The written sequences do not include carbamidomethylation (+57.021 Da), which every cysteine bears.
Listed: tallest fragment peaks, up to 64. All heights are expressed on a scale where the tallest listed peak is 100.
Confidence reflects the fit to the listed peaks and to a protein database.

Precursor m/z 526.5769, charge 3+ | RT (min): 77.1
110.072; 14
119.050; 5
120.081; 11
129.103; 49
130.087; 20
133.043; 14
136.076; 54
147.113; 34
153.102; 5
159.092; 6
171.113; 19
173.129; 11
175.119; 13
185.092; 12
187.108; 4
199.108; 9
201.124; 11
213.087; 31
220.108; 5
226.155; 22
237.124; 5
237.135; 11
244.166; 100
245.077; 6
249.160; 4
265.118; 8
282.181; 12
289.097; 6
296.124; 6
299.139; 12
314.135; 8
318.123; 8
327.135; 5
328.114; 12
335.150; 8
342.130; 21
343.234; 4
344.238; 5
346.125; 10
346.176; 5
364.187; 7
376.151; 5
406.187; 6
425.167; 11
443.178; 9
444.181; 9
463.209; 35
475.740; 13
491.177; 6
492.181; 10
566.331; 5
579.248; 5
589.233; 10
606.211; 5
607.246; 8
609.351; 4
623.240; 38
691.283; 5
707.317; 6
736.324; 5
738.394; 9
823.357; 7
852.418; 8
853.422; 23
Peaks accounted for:
ion	m/z
y1 +R	175.119
y2 +C	335.150
y3 +A	406.187
y4 +G	463.209
y5 +C	623.240
y6 +L	736.324
y7 +S	823.357
b2 +VS	187.108
y2-NH3	318.123
y5-NH3	606.211
b3-H2O	282.181
int. CGA	289.097
int. SLY-H2O	346.176
int. SLY	364.187
C(cam) immonium	133.043
Y immonium	136.076
Sequence: VSLYYESLCGACR
Estimated confidence: firm, 99%
Mods: only the fixed ones | Formula: C67H104N18O22S2 | Calculated mass: 1576.7014 Da | Precursor mass error: +4.7 ppm | Share of listed intensity explained: 26% | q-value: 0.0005 | Protein: Gamma-interferon-inducible lysosomal thiol reductase (Ifi30, Q9ESY9) | Position in protein: 61-73 | Protein's organism: Mus musculus | Observed mass: 1576.709 Da | Residues the ladder does not order: V1-S2, L3-E6

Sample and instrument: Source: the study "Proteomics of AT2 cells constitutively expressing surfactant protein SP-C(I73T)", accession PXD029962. Material from Mus musculus was analysed. AT2 cells isolated, proteins extracted by MPLEx, reduced, alkylated, trypsin digested, C18 desalted; nanoLC (70 cm C18) on Q Exactive HF-X, data-dependent HCD, label-free. Recorded for this sample: strain: C57BL/6J; material: isolated lung alveolar type 2 cells; genotype: Sftpc I73T knock-in (I73T/CreERT). Digested with trypsin. The method of fragmentation was HCD.